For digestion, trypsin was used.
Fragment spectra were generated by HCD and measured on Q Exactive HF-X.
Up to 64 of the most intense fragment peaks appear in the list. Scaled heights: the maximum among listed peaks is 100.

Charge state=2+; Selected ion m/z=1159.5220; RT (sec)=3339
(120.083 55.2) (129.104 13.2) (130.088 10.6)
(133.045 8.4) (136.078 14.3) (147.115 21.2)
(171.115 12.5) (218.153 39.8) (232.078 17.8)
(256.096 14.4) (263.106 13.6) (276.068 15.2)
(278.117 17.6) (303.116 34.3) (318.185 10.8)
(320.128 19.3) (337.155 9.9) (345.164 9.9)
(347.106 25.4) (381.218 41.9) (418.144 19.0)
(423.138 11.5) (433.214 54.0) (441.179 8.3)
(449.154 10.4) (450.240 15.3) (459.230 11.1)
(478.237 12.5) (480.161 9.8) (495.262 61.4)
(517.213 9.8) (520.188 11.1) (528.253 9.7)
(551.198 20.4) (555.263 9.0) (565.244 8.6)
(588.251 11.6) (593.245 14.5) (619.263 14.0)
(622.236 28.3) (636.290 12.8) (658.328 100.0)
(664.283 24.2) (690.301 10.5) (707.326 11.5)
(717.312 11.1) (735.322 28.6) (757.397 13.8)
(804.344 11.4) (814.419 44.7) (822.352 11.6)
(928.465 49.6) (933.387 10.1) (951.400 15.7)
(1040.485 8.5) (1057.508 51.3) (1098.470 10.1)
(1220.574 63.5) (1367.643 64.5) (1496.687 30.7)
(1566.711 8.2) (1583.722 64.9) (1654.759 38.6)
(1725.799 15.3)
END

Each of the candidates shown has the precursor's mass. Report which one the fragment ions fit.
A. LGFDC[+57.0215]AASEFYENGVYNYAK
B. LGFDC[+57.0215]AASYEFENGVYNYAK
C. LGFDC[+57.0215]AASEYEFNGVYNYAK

A - LGFDC[+57.0215]AASEFYENGVYNYAK. Looking at matched b and y ions, we get 24 for A, 20 for B and 21 for C.

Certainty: very high, 99%
Assigned peaks: 658.328 -> y5; 1583.722 -> y13; 1367.643 -> y11; 1220.574 -> y10; 495.262 -> y4; 120.083 -> imm. F; 433.214 -> b4; 1057.508 -> y9; 928.465 -> y8; 814.419 -> y7; 381.218 -> y3; 218.153 -> y2; 1654.759 -> y14; 303.116 -> internal C[+57.0215]AA; 1496.687 -> y12; 735.322 -> b7; 347.106 -> internal DC[+57.0215]A; 664.283 -> b6; 147.115 -> y1; 320.128 -> internal GFD; 418.144 -> internal DC[+57.0215]AA; 232.078 -> internal C[+57.0215]A; 278.117 -> internal YN; 951.400 -> b9; 1725.799 -> y15; 276.068 -> internal DC[+57.0215]; 593.245 -> b5; 136.078 -> imm. Y; 757.397 -> y6; 263.106 -> internal FD; 129.104 -> y1-H2O; 636.290 -> a6; 171.115 -> b2; 478.237 -> y4-NH3; 822.352 -> b8; 707.326 -> a7; 423.138 -> internal FDC[+57.0215]; 804.344 -> b8-H2O; 717.312 -> b7-H2O; 318.185 -> b3; 130.088 -> y1-NH3; 1098.470 -> b10; 933.387 -> b9-H2O; 480.161 -> internal GFDC[+57.0215]; 1040.485 -> y9-NH3; 133.045 -> imm. C(cam); 441.179 -> internal YNY